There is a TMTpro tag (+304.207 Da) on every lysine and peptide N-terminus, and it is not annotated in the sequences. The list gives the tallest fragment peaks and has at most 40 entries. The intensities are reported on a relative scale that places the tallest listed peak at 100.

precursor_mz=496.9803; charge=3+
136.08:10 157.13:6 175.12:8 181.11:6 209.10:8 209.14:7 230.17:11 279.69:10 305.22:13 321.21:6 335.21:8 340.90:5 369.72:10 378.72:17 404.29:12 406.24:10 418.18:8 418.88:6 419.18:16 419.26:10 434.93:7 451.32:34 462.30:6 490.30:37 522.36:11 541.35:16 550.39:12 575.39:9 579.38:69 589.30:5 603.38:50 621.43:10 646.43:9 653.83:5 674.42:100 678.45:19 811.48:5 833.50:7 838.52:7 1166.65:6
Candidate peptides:
* NALAHVGAK (near certain)
Modifications: only the fixed ones | Elemental formula: C54[13C]14H115N15[15N]4O17 | Matched intensity: 65% | Backbone bonds with an ion: 8 of 8 | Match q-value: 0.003 | Species: Mus musculus
Peak labels: 451.32 is y1 | 522.36 is y2 | 579.38 is y3 | 678.45 is y4 | 419.26 is b1 | 490.30 is b2 | 603.38 is b3 | 674.42 is b4 | 811.48 is b5 | 406.24 is b5^2 | 462.30 is a2 | 575.39 is a3 | 646.43 is a4 | 181.11 is internal AH-CO | 209.10 is internal AH | 305.22 is cleaved tag

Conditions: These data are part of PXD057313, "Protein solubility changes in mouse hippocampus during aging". The sample derives from Mus musculus. Recorded for this sample: run type: fraction series; material: hippocampus; fraction: 7. Digested with trypsin. The instrument in this experiment was Orbitrap Exploris 480; ions were fragmented by HCD.